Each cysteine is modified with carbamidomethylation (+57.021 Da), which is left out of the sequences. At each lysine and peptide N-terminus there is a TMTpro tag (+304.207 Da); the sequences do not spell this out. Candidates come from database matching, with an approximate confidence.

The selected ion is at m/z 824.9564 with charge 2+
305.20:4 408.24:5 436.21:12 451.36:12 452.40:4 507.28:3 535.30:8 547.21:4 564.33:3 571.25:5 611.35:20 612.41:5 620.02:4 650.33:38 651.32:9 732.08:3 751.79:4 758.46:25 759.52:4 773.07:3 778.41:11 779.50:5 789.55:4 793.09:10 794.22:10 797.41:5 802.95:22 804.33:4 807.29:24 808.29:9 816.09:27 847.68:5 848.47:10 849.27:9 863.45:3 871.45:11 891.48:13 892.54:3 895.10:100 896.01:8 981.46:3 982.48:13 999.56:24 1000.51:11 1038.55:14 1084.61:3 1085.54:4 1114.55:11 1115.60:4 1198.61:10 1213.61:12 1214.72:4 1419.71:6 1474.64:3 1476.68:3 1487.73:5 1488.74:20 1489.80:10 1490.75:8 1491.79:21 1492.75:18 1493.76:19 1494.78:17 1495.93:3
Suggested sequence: MVDQLFCK (confidence 0.99)
Mods: only the fixed ones; Elemental formula: C61[13C]14H123N13[15N]4O19S2; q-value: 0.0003; Protein: General transcription factor II-I (GTF2I, P78347); Species: Homo sapiens; Order taken from the database: none
Ions assigned: 408.24 a1, 436.21 b1, 451.36 y1, 452.40 y1 iso1, 507.28 a2, 535.30 b2, 611.35 y2, 612.41 y2 iso1, 650.33 b3, 651.32 b3 iso1, 758.46 y3, 759.52 y3 iso1, 778.41 b4, 779.50 b4 iso1, 816.09 prec-18^2+, 863.45 a5, 871.45 y4, 891.48 b5, 892.54 b5 iso1, 981.46 y5-18, 982.48 y5-17, 999.56 y5, 1000.51 y5 iso1, 1038.55 b6, 1114.55 y6, 1115.60 y6 iso1, 1198.61 b7, 1213.61 y7, 1214.72 y7 iso1

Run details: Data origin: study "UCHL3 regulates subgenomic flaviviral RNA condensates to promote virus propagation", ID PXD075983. The sample originates from Homo sapiens. Sample details: strain: HEK293; material: streptavidin pulldown of cell lysate; extract: biotinylated proteins (BASU proximity labelling, streptavidin enrichment); mixed conditions: ZIKV sfRNA-BoxB or control RNA motif, Zika virus or mock infection. Digested with trypsin. Fragment spectra were generated by CID and measured on Q Exactive HF. Fragment m/z values are accurate only to about 0.5.